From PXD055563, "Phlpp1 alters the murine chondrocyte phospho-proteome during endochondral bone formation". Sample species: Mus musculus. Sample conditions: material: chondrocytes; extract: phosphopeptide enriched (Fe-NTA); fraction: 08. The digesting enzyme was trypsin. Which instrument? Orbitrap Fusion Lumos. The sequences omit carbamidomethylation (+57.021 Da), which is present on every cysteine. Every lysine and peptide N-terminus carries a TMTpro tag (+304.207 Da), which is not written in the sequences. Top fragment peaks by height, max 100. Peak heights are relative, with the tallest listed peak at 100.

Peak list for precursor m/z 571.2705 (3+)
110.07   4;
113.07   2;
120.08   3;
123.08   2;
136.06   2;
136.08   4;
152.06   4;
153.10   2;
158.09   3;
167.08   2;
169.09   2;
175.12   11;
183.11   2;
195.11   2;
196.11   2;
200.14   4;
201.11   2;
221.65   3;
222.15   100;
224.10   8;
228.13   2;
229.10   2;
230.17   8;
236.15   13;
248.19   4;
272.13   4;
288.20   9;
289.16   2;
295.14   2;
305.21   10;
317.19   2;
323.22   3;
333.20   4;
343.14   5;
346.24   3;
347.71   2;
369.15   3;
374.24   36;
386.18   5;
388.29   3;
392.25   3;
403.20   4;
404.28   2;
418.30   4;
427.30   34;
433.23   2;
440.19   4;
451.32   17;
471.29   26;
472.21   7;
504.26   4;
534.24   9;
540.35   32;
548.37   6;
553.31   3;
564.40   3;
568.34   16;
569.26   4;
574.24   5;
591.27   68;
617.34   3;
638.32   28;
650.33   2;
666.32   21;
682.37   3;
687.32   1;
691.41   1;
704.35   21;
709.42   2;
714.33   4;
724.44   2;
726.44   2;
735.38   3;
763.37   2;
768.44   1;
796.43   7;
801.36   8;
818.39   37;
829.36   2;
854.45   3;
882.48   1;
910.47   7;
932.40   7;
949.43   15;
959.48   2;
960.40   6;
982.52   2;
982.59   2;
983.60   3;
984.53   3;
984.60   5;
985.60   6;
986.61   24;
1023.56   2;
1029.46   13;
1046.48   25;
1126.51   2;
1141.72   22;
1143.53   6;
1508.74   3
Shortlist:
- S(ph)PPPMNLGMNNR: 0.99
Modifications: phosphorylation on S1; Molecular formula: C62[13C]7H116N19[15N]2O23PS2; Calculated monoisotopic mass: 1710.7908 Da; Matched intensity: 47%; Cleavages seen: 11 of 11; Precursor neutral mass: 1710.790 Da; Stretches of unproven order: none
Peak labels: 158.09: y1-NH3, 175.12: y1, 195.11: internal PP, 200.14: internal NL-CO, 201.11: internal PM-CO, 228.13: internal NL, 229.10: internal PM, 272.13: y2-NH3, 289.16: y2, 305.21: cleaved tag, 343.14: internal PMN, 386.18: y3-NH3, 403.20: y3, 440.19: internal PPMN, 471.29: b2-H3PO4, 472.21: b1, 534.24: y4, 568.34: b3-H3PO4, 569.26: b2, 574.24: y5-NH3, 591.27: y5, 638.32: a3, 650.33: internal PPPMNL, 666.32: b3, 687.32: y6-NH3, 704.35: y6, 735.38: a4, 763.37: b4, 796.43: b5-H3PO4, 801.36: y7-NH3, 818.39: y7, 910.47: b6-H3PO4, 932.40: y8-NH3, 949.43: y8, 1023.56: b7-H3PO4, 1029.46: y9-NH3, 1046.48: y9, 1126.51: y10-NH3, 1143.53: y10